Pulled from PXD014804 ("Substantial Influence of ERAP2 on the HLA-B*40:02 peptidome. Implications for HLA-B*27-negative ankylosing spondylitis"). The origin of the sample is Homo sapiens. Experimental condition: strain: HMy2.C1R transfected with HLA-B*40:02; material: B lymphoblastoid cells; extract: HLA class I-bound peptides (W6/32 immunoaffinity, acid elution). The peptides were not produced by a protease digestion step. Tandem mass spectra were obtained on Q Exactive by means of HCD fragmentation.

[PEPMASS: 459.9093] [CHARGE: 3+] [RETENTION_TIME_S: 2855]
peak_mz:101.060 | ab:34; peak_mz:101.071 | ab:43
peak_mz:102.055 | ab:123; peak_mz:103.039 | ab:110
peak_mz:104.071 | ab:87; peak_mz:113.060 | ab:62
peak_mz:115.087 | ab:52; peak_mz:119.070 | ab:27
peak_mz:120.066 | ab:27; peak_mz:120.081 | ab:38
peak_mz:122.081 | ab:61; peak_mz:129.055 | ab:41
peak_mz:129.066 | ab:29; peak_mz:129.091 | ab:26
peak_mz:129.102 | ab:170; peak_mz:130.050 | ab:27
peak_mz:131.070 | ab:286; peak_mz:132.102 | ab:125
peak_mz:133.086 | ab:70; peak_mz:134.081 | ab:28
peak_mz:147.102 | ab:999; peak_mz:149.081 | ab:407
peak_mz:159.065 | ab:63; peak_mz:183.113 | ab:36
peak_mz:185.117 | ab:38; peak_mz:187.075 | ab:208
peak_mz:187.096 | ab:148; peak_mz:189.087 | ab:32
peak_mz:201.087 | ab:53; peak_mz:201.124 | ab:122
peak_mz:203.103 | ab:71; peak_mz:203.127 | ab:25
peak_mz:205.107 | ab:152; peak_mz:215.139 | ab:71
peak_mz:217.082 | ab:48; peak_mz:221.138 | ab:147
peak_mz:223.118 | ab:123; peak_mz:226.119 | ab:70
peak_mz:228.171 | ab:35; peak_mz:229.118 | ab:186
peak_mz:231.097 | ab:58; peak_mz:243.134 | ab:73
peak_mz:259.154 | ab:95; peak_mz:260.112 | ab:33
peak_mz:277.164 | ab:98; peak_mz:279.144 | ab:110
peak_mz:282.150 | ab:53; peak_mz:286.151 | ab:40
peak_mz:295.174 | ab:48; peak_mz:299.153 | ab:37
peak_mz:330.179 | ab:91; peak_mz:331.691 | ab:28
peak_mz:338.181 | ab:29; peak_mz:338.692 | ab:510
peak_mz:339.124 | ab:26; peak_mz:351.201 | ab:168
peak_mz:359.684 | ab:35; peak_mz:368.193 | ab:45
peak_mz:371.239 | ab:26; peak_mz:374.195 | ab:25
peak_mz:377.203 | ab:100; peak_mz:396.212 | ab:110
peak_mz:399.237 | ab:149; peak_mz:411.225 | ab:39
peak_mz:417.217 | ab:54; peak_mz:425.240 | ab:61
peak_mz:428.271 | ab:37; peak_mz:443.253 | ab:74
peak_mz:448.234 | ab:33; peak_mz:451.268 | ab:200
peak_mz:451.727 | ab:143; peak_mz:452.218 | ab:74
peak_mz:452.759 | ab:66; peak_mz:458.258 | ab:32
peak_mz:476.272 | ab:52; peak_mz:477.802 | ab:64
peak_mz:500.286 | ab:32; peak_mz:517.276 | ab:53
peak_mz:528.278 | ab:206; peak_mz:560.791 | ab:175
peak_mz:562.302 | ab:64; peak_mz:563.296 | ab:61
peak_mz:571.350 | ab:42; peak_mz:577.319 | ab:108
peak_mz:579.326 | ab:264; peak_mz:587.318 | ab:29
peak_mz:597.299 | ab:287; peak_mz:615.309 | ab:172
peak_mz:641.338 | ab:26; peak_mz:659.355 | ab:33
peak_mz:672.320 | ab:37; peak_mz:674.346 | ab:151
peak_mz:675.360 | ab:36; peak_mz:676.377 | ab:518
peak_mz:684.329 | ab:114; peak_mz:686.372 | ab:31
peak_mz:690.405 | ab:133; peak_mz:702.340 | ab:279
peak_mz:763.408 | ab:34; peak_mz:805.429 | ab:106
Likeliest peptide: REIESSPQYRL (fairly high, 90%); or TRLTDDISKISE (very low, 5%)
More than one peptide fits the precursor and some of the fragments.
Modifications: none | Molecular formula: C59H96N18O20 | Calculated monoisotopic mass: 1376.7048 Da | Mass error: +0.9 ppm | Observed mass: 1376.706 Da | Order taken from the database: R1-E2, Y9-R10
Ions assigned (first sequence): 676.38 y5, 338.69 y5(2+), 597.30 b5-H2O, 702.34 b6, 579.33 y4, 528.28 b4, 451.27 y3, 615.31 b5, 674.35 a6, 399.24 b3, 132.10 y1, 102.06 E immonium, 684.33 b6-H2O, 330.18 y5-NH3(2+), 562.30 y4-NH3, 417.22 y7-NH3(2+), 101.07 Q immonium, 286.15 b2, 299.15 b5-H2O(2+), 763.41 y6, 659.36 y5-NH3, 448.23 int QYR, 500.29 a4, 587.32 a5, 371.24 a3